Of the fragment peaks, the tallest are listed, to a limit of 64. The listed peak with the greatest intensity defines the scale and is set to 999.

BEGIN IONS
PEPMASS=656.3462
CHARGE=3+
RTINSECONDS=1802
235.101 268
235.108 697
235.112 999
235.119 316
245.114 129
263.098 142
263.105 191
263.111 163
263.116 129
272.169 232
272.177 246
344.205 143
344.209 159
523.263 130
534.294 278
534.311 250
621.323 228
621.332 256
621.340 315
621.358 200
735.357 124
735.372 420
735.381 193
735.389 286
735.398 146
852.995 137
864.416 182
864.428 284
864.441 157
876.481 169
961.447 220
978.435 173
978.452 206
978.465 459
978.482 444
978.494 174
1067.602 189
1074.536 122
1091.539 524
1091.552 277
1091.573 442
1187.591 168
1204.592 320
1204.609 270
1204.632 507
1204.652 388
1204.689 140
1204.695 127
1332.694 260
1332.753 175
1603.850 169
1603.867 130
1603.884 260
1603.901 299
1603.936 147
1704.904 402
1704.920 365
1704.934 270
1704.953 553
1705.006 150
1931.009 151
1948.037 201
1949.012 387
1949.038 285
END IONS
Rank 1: DFTGTIKLLNENSYVPR
Reliability: confident
Molecular formula: C88H139N23O28
Bonds covered: 11 of 16
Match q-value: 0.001
Species: Homo sapiens
Precursor neutral mass: 1966.017 Da
Fragment annotation: 272.169 (y2), 534.311 (y4), 621.332 (y5), 735.381 (y6), 864.416 (y7), 978.465 (y8), 1091.552 (y9), 1204.632 (y10), 1332.753 (y11), 1603.884 (y14), 1704.934 (y15), 263.105 (b2), 876.481 (b8), 961.447 (y8-NH3), 1074.536 (y9-NH3), 1187.591 (y10-NH3), 235.108 (a2)

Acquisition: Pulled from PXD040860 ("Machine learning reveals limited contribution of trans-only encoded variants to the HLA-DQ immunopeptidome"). Sample from Homo sapiens. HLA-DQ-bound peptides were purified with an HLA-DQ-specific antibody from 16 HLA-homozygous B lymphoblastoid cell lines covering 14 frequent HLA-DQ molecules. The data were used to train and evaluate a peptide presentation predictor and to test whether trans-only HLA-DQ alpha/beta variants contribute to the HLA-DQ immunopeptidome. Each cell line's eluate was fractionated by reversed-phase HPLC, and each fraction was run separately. Sample details: run type: fraction series; strain: IHW09072; material: HLA-homozygous B lymphoblastoid cells; medium: RPMI with 15% fetal bovine serum and sodium pyruvate; extract: HLA-DQ-bound peptides (SPVL3 antibody affinity eluate); fraction: RP-HPLC fraction 23. Protease digestion: not performed. Instrument = TripleTOF 5600.